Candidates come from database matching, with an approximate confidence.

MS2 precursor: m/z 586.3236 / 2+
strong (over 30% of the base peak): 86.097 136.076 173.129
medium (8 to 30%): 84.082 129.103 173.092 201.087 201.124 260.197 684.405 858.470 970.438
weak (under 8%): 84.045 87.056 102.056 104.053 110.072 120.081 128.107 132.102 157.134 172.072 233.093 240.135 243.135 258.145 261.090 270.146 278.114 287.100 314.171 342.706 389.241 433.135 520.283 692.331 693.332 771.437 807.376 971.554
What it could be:
1. AEISSPAVERL | near certain, 99%
Modifications: none
Precursor mass error: +7.0 ppm
Share of listed intensity explained: 31%
Backbone bonds with an ion: 5 of 10
Neutral mass: 1170.633 Da
Annotation: 84.045 = imm E-H2O; 86.097 = imm L/I; 102.056 = imm E; 132.102 = y1; 173.092 = a2; 201.087 = b2; 314.171 = b3; 342.706 = y6 2+; 684.405 = y6; 771.437 = y7; 858.470 = y8; 971.554 = y9

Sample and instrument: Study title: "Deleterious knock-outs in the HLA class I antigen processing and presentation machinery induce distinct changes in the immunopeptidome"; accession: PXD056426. The sample was obtained from Homo sapiens. The study examines how knocking out single genes of the HLA class I antigen processing and presentation machinery (B2M, TAP1, TAP2, TAPBP, IRF2, PDIA3, ERAP1, GANAB, SPPL3, CANX, CALR) in isogenic HAP1 cells changes the presented immunopeptidome compared with wild type cells. Three biological replicates per clone were immunoprecipitated for HLA-I peptides and measured by DDA and DIA, alongside shotgun proteomics. Sample details: strain: HAP1; material: cultured cells; extract: HLA class I immunopeptides (W6/32 immunoprecipitation). No protease was added before measurement. Spectra were recorded on Q Exactive HF using HCD fragmentation.